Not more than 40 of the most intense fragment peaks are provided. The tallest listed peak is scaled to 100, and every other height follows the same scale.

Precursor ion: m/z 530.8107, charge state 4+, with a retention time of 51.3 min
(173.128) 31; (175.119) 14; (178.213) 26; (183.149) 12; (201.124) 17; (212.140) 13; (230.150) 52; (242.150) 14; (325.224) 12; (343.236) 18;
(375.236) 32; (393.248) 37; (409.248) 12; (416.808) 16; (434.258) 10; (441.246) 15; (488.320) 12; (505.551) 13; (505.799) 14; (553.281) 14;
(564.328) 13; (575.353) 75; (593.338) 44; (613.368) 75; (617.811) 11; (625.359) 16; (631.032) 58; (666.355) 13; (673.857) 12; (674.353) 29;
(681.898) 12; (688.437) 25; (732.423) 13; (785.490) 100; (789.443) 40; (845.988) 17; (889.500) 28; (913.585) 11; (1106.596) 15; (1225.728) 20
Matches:
1. LSINTHPSQKPLSITVRTK	0.60
Precursor neutral mass: 2119.214 Da
Fragment matches: 173.128 = a2; 201.124 = b2; 230.150 = y2-H2O; 666.355 = b6; 1106.596 = b10

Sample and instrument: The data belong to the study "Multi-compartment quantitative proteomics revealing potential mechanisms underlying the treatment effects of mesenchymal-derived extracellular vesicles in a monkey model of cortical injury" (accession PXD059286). The sample was taken from Macaca mulatta. Sample details: material: depleted plasma; health: cortical injury of primary motor cortex; time: 14 days after injury (before second infusion). Proteolytic enzyme: trypsin. Instrument: Orbitrap Fusion Lumos (fragmentation by HCD).